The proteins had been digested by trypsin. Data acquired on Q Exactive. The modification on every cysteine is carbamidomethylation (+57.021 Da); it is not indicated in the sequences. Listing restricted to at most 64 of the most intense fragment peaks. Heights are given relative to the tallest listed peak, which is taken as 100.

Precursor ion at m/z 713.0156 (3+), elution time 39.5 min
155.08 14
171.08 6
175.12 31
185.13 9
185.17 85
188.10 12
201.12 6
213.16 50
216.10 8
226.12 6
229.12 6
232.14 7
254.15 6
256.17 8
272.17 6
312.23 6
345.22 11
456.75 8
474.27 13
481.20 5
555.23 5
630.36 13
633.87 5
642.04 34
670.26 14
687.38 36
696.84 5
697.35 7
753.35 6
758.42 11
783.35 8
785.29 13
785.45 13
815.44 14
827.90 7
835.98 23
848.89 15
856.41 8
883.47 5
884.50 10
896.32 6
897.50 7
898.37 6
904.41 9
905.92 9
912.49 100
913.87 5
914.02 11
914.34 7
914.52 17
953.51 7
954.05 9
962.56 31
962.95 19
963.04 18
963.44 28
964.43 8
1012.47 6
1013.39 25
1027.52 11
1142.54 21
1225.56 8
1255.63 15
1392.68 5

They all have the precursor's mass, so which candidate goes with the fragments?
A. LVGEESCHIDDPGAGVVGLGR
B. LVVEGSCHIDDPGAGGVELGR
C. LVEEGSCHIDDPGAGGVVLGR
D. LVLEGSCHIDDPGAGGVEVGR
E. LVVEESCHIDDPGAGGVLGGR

B, sequence LVVEGSCHIDDPGAGGVELGR.

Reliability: 99%
Ion assignments: int(PG) (155.08) | y1 (175.12) | a2 (185.17) | int(VE-CO) (201.12) | b2 (213.16) | int(PGA) (226.12) | int(VE) (229.12) | y2 (232.14) | b3 (312.23) | y3 (345.22) | y10++ (456.75) | y4 (474.27) | int(HIDD) (481.20) | y6 (630.36) | y7 (687.38) | y14++ (696.84) | y14++ iso1 (697.35) | y8 (758.42) | y9 (815.44) | y17++ (848.89) | y18-H2O++ (904.41) | y10 (912.49) | y19++ (962.95) | y20++ (1012.47) | y11 (1027.52) | y12 (1142.54) | b11 (1225.56) | y13 (1255.63) | y14 (1392.68)